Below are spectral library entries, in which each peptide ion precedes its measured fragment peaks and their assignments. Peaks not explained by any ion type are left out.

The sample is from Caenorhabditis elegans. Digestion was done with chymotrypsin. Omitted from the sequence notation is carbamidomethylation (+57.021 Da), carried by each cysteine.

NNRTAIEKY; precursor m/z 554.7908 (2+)
136.076 11 immonium Y
182.081 10 y1
240.134 47 EK-H2O internal
258.145 5 EK internal
293.150 8 y2-NH3
310.176 22 y2
368.168 2 b3-NH3
385.195 8 b3
421.209 5 y3-H2O
439.219 4 y3
469.216 3 b4-NH3
486.243 6 b4
529.285 10 a5
540.253 7 b5-NH3
557.280 42 b5
642.369 50 a6
653.338 8 b6-NH3
670.364 69 b6
771.412 52 a7
781.397 2 b7-H2O
782.381 10 b7-NH3
799.407 100 b7
927.502 12 b8
Estimated confidence: near certain, 99%

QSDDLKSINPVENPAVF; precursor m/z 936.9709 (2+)
169.097 100 PA internal
169.134 37 PV-CO internal
197.129 27 PV internal
212.103 63 NP internal
216.098 17 b2
244.093 16 EN internal
265.155 29 y2
268.166 64 PAV internal
283.141 29 NPA internal
326.171 42 PVE internal
382.209 16 NPAV internal
428.142 20 b4-H2O
433.245 45 y4
440.215 58 NPVE internal
446.153 28 b4
531.242 14 a5
541.226 22 b5-H2O
559.237 23 b5
663.834 19 b12²⁺
757.338 22 b7-NH3
869.438 20 b8-H2O
887.449 18 b8
983.481 34 b9-H2O
984.467 83 b9-NH3
1001.489 45 b9
1080.535 23 b10-H2O
1098.548 27 b10
1179.603 21 b11-H2O
1180.584 14 b11-NH3
1197.613 16 b11
1308.647 27 b12-H2O
1326.652 14 b12
1422.692 33 b13-H2O
1423.672 40 b13-NH3
1440.701 25 b13
Estimated confidence: near certain, 99%

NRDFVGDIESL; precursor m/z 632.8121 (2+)
120.081 3 immonium F
132.102 11 y1
201.123 6 y2-H2O
219.134 24 y2
243.134 3 IE internal
254.125 3 b2-NH3
271.152 3 b2
286.140 3 GDI internal
330.165 3 y3-H2O
369.152 2 b3-NH3
386.179 3 b3
402.686 2 b7²⁺
505.253 2 a4
516.219 3 b4-NH3
533.248 10 b4
615.291 2 b5-NH3
672.307 2 b6-NH3
689.337 4 b6
732.380 3 y7
786.354 2 b7-H2O
804.364 100 b7
917.448 13 b8
1018.496 16 a9
1046.492 23 b9
1105.527 3 a10
1115.513 5 b10-H2O
1133.521 2 b10
Estimated confidence: near certain, 99%

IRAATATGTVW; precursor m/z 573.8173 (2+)
159.092 15 immonium W
173.129 5 TV-CO internal
201.124 8 TV internal
205.098 55 y1
304.166 13 y2
513.316 6 b5
556.357 6 a6
584.353 26 b6
657.405 5 a7
667.390 10 b7-H2O
685.400 19 b7
724.412 7 b8-H2O
742.423 24 b8
815.475 40 a9
825.460 76 b9-H2O
843.470 59 b9
914.544 100 a10
942.537 32 b10
Estimated confidence: near certain, 99%

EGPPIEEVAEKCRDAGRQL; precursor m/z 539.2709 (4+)
169.061 5 b2-H2O
183.149 32 PI-CO internal
211.144 8 PI internal
243.133 6 y2-NH3
259.092 6 EE internal
266.114 19 b3-H2O
363.167 4 b4-H2O
544.321 15 y5
566.283 8 PPIEE internal
665.347 6 PPIEEV internal
975.481 4 y8
1103.576 16 y9
1232.618 18 y10
1286.629 5 y11-NH3
1303.655 46 y11
1402.724 30 y12
1513.760 8 y13-H2O
1531.766 33 y13
1642.800 24 y14-H2O
1660.810 100 y14
1773.891 29 y15
1870.948 41 y16
1967.999 20 y17
Estimated confidence: near certain, 99%